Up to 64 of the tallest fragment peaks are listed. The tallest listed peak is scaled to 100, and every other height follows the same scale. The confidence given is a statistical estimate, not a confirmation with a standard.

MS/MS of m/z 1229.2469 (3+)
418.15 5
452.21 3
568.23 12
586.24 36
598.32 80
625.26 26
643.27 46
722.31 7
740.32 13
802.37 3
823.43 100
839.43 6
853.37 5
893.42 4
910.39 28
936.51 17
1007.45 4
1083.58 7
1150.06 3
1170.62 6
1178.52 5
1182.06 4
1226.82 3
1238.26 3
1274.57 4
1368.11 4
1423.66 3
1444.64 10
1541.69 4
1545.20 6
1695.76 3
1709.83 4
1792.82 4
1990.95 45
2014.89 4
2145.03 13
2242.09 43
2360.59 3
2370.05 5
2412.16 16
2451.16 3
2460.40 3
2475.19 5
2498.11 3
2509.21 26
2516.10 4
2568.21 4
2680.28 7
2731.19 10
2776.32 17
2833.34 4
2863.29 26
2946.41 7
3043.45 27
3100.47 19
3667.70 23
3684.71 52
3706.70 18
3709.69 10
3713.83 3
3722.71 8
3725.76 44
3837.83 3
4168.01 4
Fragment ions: y7 823.43; y5 598.32; b8 643.27; y18 1990.95; y21 2242.09; b7 586.24; b11 910.39; y30 3043.45; b31 2863.29; b8-H2O 625.26; y24 2509.21; y31 3100.47; y8 936.51; y27 2776.32; y23 2412.16; b9 740.32; y20 2145.03; b7-H2O 568.23; b17 1444.64; y9 1083.58; y29 2946.41; b9-H2O 722.31; y10 1170.62; b10 853.37; b5 418.15; b12 1007.45; b15 1274.57; y28 2833.34; b28 2516.10; b21 1792.82; b18 1541.69; y15 1709.83; b20 1695.76; y22^2+ 1150.06; int PPQE 452.21; b28-H2O 2498.11
Interpretation: TGDSGPAGPP[Oxidation]GPP[Oxidation]GPP[Oxidation]GPPGPPSGGYDFSFLPQPPQEK
Confidence: likely, 75%

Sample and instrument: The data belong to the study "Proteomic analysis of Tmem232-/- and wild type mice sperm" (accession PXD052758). Sample source (organism): Mus musculus. Recorded for this sample: material: sperm from caudal epididymis; time: 8 weeks old; multiplexed genotypes: Tmem232 knockout and wild type. The proteins underwent trypsin digestion. Analysis was carried out on timsTOF Pro. Peaks come from MaxQuant's processed lists, in which most multiply charged fragments are given as 1+.